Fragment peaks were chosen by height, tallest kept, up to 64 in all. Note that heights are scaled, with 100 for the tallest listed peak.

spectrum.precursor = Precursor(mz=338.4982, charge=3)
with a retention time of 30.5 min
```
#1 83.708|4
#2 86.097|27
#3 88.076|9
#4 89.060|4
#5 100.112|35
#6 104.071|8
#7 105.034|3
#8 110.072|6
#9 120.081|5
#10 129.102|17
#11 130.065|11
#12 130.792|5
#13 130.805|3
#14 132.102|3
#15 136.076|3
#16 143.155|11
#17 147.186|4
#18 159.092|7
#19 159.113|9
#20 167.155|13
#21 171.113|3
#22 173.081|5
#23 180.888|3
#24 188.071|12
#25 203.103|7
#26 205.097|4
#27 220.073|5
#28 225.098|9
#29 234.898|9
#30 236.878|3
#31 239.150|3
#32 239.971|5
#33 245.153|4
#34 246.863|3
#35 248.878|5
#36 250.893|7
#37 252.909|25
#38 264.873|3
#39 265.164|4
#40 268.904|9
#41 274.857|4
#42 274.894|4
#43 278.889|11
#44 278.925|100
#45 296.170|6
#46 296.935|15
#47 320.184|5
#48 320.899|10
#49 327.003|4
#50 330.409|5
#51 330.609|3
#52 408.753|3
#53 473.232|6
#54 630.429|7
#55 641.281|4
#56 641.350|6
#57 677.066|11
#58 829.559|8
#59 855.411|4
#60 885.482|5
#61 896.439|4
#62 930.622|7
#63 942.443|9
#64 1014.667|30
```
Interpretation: ASHQGKEAW (good)
PTMs: none
Calculated monoisotopic mass: 1012.4726 Da
Precursor mass error: +0.1 ppm
Intensity explained: 5%
Bonds covered: 3 of 8
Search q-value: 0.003
Source protein: Protein Daple (CCDC88C, Q9P219)
Protein's organism: Homo sapiens
Observed mass: 1012.473 Da
Explained peaks: [(110.072, "H immonium"), (159.092, "W immonium"), (205.097, "y1"), (855.411, "y7"), (942.443, "y8")]

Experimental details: Organism(s): Homo sapiens. Experimental condition: material: lung tumor tissue; clinical group: non-small cell lung carcinoma; extract: MHC class I immunoprecipitation (W6/32), eluted peptides. Take into account that no protease digestion was applied to these peptides. Tandem mass spectra were obtained on orbitrap.